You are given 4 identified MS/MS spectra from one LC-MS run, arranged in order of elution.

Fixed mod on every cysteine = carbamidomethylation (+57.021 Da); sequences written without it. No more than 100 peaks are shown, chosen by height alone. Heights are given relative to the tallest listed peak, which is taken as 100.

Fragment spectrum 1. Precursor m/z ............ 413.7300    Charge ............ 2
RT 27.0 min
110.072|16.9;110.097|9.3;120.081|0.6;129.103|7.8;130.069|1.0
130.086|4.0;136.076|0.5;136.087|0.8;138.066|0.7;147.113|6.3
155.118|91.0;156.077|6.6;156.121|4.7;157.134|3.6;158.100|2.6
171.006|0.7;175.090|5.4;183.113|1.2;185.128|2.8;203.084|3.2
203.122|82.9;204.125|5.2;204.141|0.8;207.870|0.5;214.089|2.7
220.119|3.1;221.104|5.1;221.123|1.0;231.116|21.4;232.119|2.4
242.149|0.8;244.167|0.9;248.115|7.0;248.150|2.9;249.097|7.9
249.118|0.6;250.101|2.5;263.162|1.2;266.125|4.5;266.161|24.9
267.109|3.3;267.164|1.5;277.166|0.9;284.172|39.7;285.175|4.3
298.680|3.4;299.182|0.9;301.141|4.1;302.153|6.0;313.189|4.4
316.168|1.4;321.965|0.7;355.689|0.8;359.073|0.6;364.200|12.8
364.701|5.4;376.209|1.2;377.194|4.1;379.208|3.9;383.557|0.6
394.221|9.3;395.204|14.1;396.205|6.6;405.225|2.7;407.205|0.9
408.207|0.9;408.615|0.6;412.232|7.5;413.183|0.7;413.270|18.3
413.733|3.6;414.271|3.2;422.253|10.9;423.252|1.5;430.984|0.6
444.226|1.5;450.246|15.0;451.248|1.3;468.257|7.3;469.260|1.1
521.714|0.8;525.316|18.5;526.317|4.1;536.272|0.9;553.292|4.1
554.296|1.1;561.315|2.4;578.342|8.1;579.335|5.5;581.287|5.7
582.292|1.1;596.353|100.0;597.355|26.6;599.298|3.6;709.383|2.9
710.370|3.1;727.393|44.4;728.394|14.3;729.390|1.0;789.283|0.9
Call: VMALQHK 90%
Formula: C36H63N11O9S
Protein's organism: Homo sapiens
Ion assignments: y1 147.113, y2 284.172, y4 525.316, y4^2 263.162, y5 596.353, y5^2 298.680, y6 727.393, y6^2 364.200, b2 231.116, b3 302.153, y1-18 129.103, y1-17 130.086, y2-18 266.161, y3-18 394.221, y3-17 395.204, y6-17 710.370, y6-17^2 355.689, a2 203.122, precursor-17^2 405.225, precursor^2 413.733, internal-AL-28 157.134, internal-MA-28 175.090, internal-AL 185.128, internal-MA 203.084, internal-LQ 242.149, internal-QH 266.125, internal-ALQ 313.189, internal-MAL 316.168, internal-LQH 379.208, internal-MALQ 444.226, internal-ALQH 450.246, imm. H 110.072, a2 M+1 204.125, b2 M+1 232.119, y2-18 M+1 267.164, y2 M+1 285.175, y5^2 M+1 299.182, y6^2 M+1 364.701, y3-17 M+1 396.205, internal-ALQH M+1 451.248, y4 M+1 526.317, y5 M+1 597.355, y6 M+1 728.394

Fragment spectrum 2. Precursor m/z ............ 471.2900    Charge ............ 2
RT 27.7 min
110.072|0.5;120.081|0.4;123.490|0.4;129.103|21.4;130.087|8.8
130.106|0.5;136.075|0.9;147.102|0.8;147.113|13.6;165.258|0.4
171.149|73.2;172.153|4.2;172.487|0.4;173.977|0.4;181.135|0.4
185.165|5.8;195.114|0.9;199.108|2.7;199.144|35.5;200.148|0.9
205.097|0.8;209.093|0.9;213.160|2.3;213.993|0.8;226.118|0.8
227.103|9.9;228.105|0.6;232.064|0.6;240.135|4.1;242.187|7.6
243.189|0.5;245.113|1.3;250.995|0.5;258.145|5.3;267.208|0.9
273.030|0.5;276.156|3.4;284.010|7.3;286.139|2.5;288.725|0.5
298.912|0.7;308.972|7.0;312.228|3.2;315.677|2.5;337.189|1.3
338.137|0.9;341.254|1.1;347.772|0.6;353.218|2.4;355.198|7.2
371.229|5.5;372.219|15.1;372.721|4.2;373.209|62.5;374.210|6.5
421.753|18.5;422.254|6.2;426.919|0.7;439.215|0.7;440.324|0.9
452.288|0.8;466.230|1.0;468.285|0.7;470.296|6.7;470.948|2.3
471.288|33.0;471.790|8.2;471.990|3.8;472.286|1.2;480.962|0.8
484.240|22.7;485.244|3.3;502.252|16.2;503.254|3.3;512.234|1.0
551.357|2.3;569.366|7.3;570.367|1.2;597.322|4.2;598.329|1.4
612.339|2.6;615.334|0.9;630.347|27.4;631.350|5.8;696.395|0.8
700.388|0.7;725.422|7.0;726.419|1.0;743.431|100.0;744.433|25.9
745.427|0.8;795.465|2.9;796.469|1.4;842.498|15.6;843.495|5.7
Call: VVLKEPEK 90%
Formula: C43H76N10O13
Protein's organism: Homo sapiens
Ion assignments: y1 147.113, y2 276.156, y3 373.209, y4 502.252, y5 630.347, y5^2 315.677, y6 743.431, y6^2 372.219, y7 842.498, y7^2 421.753, b2 199.144, b3 312.228, b4 440.324, b5 569.366, b7 795.465, y1-18 129.103, y1-17 130.087, y2-18 258.145, y3-18 355.198, y4-18 484.240, y5-18 612.339, y6-18 725.422, b2-18 181.135, b5-18 551.357, a2 171.149, precursor^2 471.288, internal-VL-28 185.165, internal-EP-28 199.108, internal-EP-18 209.093, internal-VL 213.160, internal-EP 227.103, internal-LK 242.187, internal-VLK 341.254, internal-LKE-18 353.218, internal-LKE 371.229, internal-LKEP 468.285, internal-VLKE 470.296, y1-18 M+1 130.106, a2 M+1 172.153, b2 M+1 200.148, internal-EP M+1 228.105, internal-LK M+1 243.189, y6^2 M+1 372.721, y3 M+1 374.210, y7^2 M+1 422.254, precursor^2 M+1 471.790, y4-18 M+1 485.244, y4 M+1 503.254, b5 M+1 570.367, y5 M+1 631.350, y6-18 M+1 726.419, y6 M+1 744.433, b7 M+1 796.469, y7 M+1 843.495

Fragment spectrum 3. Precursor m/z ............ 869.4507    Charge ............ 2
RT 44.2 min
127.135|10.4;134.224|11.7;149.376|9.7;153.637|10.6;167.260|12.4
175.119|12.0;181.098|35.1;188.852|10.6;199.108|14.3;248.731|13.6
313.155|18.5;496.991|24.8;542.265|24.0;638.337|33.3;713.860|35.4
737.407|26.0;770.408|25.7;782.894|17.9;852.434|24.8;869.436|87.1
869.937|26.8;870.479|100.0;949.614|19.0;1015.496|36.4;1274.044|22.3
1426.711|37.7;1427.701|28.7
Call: PTLPSQVYDVPTQHR 99%
Formula: C77H120N22O24
Protein's organism: Homo sapiens
Ion assignments: y1 175.119, y5 638.337, y6 737.407, y7 852.434, y8 1015.496, y12^2 713.860, y13^2 770.408, b2 199.108, b13 1426.711, b2-18 181.098

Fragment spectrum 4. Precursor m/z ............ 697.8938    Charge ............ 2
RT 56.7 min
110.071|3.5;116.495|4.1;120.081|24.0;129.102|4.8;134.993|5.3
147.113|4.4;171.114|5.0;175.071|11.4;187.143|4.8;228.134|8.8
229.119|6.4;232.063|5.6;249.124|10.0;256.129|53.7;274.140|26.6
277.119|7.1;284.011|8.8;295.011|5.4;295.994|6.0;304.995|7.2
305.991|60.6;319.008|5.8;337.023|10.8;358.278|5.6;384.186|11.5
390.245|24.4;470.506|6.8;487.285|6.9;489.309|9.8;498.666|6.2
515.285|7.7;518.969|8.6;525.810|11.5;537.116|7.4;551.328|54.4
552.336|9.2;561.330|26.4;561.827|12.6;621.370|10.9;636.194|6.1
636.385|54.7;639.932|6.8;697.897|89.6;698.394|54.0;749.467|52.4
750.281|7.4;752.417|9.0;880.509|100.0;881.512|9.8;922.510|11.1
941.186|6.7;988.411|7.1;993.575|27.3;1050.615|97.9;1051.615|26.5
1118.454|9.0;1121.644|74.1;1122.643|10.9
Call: SSVAGLMLFVSRK 99%
Formula: C62H107N17O17S
Protein's organism: Homo sapiens
Ion assignments: y1 147.113, y3 390.245, y4 489.309, y5 636.385, y6 749.467, y7 880.509, y9 1050.615, y9^2 525.810, y10 1121.644, y10^2 561.330, b2 175.071, b3 274.140, b6 515.285, y1-18 129.102, b3-18 256.129, b5-18 384.186, a6 487.285, precursor^2 697.897, internal-VA 171.114, internal-VAG 228.134, imm. F 120.081, y10^2 M+1 561.827, precursor^2 M+1 698.394, y7 M+1 881.512, y9 M+1 1051.615, y10 M+1 1122.643

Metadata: The sample derives from Homo sapiens. Fragmentation by HCD.